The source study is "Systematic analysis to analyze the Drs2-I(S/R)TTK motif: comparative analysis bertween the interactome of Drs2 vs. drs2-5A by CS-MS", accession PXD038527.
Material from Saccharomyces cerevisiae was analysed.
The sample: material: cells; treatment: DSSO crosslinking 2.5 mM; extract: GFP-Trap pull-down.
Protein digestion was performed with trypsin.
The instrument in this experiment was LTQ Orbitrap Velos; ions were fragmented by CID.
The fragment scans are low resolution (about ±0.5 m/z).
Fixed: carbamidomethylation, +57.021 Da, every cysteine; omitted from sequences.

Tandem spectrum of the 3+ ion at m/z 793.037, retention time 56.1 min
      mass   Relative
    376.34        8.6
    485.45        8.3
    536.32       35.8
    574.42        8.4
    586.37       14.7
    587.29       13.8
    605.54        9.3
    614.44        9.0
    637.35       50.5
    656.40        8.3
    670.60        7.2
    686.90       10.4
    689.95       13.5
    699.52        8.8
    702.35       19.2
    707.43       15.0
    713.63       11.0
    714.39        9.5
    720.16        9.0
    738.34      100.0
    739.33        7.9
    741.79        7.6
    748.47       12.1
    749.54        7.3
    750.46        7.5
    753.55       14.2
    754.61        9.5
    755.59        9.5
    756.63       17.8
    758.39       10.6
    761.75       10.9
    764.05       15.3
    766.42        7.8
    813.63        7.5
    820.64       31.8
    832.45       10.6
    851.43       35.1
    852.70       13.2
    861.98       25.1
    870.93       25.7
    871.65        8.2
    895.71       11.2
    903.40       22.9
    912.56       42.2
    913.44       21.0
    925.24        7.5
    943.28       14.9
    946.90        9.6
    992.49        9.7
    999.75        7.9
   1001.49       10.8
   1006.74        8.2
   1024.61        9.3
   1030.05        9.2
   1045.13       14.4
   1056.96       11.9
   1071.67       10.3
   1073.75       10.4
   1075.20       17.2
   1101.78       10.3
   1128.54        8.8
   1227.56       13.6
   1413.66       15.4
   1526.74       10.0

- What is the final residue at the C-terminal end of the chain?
  Arginine, symbol R.

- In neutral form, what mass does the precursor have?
  The neutral mass is 2376.089 Da, from (m/z − 1.00728) × 3.

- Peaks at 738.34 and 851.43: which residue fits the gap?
  The observed gap, 113.09, agrees with the residue mass of leucine or isoleucine (L/I), 113.08.

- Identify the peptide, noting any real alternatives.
  * VETYYQESAGVADLITTCSGGR (secure)

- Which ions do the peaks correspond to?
  y4 376.34 | y5 536.32 | b11-H2O²⁺ 605.54 | b11²⁺ 614.44 | y6 637.35 | b5 656.40 | b13²⁺ 707.43 | y7 738.34 | y7 M+1 739.33 | b14²⁺ 764.05 | b6-H2O 766.42 | b15²⁺ 820.64 | y8 851.43 | b16²⁺ 870.93 | b17-H2O²⁺ 912.56 | y18²⁺ 943.28 | b18-H2O²⁺ 992.49 | b18²⁺ 1001.49 | y19²⁺ 1024.61 | b19²⁺ 1045.13 | b20²⁺ 1073.75 | y20²⁺ 1075.20 | b10 1128.54 | b11 1227.56 | b13 1413.66 | b14 1526.74